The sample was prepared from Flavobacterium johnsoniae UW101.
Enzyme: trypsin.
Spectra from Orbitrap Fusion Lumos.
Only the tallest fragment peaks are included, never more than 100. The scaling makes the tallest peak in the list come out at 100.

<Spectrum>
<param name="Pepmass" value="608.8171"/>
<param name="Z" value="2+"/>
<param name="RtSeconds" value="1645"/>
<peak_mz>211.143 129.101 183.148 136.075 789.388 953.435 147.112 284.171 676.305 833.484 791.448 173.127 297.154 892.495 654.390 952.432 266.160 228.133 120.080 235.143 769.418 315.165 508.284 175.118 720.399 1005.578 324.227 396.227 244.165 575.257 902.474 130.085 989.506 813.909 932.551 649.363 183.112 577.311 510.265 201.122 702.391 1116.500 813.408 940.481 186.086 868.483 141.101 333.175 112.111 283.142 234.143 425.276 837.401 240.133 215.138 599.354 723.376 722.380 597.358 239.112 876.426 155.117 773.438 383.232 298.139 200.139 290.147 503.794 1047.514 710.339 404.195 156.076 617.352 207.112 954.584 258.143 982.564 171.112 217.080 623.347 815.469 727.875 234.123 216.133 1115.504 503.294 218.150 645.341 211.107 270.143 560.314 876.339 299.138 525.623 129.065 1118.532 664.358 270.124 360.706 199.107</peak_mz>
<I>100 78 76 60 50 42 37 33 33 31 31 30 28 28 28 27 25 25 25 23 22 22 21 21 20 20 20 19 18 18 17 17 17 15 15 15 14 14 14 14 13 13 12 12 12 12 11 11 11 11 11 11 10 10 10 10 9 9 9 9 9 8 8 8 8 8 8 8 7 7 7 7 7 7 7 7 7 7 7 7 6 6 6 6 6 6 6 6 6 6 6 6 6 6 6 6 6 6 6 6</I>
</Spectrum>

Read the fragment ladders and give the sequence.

In neutral form, the 2+ precursor at m/z 608.8171 has a mass of 1215.620 Da.

y ions in order from the C-terminus, measured from water plus a proton (19.018):
y1 147.112: +128.094 = K
y2 244.165: +97.053 = P
y3 404.195: +160.030 = C(+57.02)
y5 575.257: +171.062 = a gap that may be G + N (this step gives no order)
y6 676.305: +101.048 = T
y7 789.388: +113.083 = L/I
y8 902.474: +113.086 = L/I
y9 989.506: +87.032 = S
Going from the last y ion to the whole peptide (MH+): 227.12 = a gap that may be A + R, or L/I + N, or Q + V (this step gives no order)

With a proton (1.007) as the starting point, the b ladder from the N-terminus reads:
b2 228.133: +227.126 = a gap that may be A + R, or L/I + N, or Q + V (this step gives no order)
b3 315.165: +87.032 = S

These singly charged ions give only part of the sequence: [gap 227.126]SLLT[gap 171.062]C(cam)PK. L stands for leucine or isoleucine, which have the same mass.

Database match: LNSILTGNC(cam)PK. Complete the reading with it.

- LN: calculated 227.127, observed 227.126
- GN: calculated 171.064, observed 171.062
Peptide mass: 1215.628 Da (calculated).

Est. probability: 99%
Peaks accounted for:
129.101 y(1)-H2O
130.085 y(1)-NH3
147.112 y(1)
200.139 a(2)
211.107 b(2)-NH3
228.133 b(2)
244.165 y(2)
297.154 b(3)-H2O
298.139 b(3)-NH3
315.165 b(3)
404.195 y(3)
575.257 y(5)
676.305 y(6)
789.388 y(7)
902.474 y(8)
989.506 y(9)